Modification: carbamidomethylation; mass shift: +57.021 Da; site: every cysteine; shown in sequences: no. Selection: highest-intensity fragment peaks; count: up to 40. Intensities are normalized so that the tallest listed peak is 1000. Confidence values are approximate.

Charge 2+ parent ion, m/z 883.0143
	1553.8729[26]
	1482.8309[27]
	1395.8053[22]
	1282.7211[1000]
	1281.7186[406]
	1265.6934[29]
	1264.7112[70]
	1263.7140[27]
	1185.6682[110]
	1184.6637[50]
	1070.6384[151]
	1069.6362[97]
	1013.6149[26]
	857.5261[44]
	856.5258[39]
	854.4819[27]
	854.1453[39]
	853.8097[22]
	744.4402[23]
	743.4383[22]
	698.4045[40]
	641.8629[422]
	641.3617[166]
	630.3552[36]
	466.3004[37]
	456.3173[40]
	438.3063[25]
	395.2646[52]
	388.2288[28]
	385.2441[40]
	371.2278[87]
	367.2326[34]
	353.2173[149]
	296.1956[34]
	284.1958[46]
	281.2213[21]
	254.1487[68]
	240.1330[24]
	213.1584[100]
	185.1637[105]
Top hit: LVASLPN[Deamidated]GGVLLLENVR
Assignment confidence: 90%
Molecular formula: C79H137N21O24 | Matched intensity: 37% | From protein: Phosphoglycerate kinase (KIW84_010283, A0A9D5B9J8) | Position in protein: 180-196 | Measured neutral mass: 1764.014 Da | Order not shown by the fragments: L1-V2, G8-V10, L13-E14, N15-R17
Peak identities: 185.1637 (a2); 213.1584 (b2); 284.1958 (b3); 353.2173 (b4-18); 371.2278 (b4); 388.2288 (y3); 466.3004 (b5-18); 630.3552 (y5); 641.3617 (y12^2); 743.4383 (y6); 856.5258 (y7); 1069.6362 (y10); 1184.6637 (y11); 1263.7140 (y12-18); 1281.7186 (y12)

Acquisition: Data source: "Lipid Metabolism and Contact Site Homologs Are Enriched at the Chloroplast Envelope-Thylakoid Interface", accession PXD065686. Material from Lathyrus oleraceus was analysed. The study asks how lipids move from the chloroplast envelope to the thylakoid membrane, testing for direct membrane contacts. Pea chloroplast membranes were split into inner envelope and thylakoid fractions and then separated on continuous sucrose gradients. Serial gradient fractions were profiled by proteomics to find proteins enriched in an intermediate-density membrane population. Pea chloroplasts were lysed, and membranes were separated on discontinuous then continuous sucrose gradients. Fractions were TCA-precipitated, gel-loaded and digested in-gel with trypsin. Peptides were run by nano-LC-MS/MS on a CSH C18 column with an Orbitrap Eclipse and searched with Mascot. Conditions of this sample: material: chloroplast membrane fraction; extract: sucrose gradient membrane fraction, in-gel tryptic digest. Enzymatic digestion was performed using trypsin. Data were collected on Orbitrap Eclipse.